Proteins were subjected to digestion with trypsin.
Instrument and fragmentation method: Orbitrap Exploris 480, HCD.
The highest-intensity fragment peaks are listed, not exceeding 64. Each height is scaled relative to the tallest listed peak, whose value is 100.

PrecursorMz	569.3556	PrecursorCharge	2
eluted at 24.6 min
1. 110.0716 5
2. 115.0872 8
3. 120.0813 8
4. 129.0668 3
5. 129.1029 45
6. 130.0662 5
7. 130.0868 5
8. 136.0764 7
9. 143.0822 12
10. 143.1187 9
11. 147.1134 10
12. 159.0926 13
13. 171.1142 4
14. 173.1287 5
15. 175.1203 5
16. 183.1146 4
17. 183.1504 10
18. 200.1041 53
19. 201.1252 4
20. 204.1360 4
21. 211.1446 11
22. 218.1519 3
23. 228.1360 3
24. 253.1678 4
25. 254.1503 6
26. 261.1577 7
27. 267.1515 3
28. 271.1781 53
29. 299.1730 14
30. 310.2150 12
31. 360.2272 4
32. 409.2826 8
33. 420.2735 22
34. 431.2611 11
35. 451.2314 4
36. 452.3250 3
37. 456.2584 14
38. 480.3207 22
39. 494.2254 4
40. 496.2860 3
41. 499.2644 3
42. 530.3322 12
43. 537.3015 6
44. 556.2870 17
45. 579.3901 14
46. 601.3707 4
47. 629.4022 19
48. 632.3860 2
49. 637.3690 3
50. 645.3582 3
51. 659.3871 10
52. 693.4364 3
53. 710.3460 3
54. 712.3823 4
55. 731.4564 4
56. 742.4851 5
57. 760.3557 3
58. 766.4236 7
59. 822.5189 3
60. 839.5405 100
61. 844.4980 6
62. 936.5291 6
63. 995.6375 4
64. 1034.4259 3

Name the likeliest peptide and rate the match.
#1 AAGVPIVVAVNK (99%)

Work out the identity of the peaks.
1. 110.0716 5 unassigned
2. 115.0872 8 a2
3. 120.0813 8 unassigned
4. 129.0668 3 int(AG)
5. 129.1029 45 y1-H2O
6. 130.0662 5 unassigned
7. 130.0868 5 y1-NH3
8. 136.0764 7 unassigned
9. 143.0822 12 b2
10. 143.1187 9 int(VA-CO)
11. 147.1134 10 y1
12. 159.0926 13 unassigned
13. 171.1142 4 int(VA)
14. 173.1287 5 unassigned
15. 175.1203 5 unassigned
16. 183.1146 4 unassigned
17. 183.1504 10 int(PI-CO)
18. 200.1041 53 b3
19. 201.1252 4 unassigned
20. 204.1360 4 unassigned
21. 211.1446 11 int(PI)
22. 218.1519 3 unassigned
23. 228.1360 3 int(AGV)
24. 253.1678 4 unassigned
25. 254.1503 6 int(GVP)
26. 261.1577 7 y2
27. 267.1515 3 unassigned
28. 271.1781 53 a4
29. 299.1730 14 b4
30. 310.2150 12 int(VPI)
31. 360.2272 4 y3
32. 409.2826 8 int(VPIV)
33. 420.2735 22 y8 2+
34. 431.2611 11 y4
35. 451.2314 4 unassigned
36. 452.3250 3 unassigned
37. 456.2584 14 unassigned
38. 480.3207 22 int(PIVVA)
39. 494.2254 4 unassigned
40. 496.2860 3 unassigned
41. 499.2644 3 unassigned
42. 530.3322 12 y5
43. 537.3015 6 unassigned
44. 556.2870 17 unassigned
45. 579.3901 14 int(PIVVAV)
46. 601.3707 4 unassigned
47. 629.4022 19 y6
48. 632.3860 2 unassigned
49. 637.3690 3 unassigned
50. 645.3582 3 unassigned
51. 659.3871 10 unassigned
52. 693.4364 3 unassigned
53. 710.3460 3 unassigned
54. 712.3823 4 unassigned
55. 731.4564 4 unassigned
56. 742.4851 5 y7
57. 760.3557 3 unassigned
58. 766.4236 7 unassigned
59. 822.5189 3 y8-NH3
60. 839.5405 100 y8
61. 844.4980 6 unassigned
62. 936.5291 6 unassigned
63. 995.6375 4 y10
64. 1034.4259 3 unassigned

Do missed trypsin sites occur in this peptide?
Zero missed sites.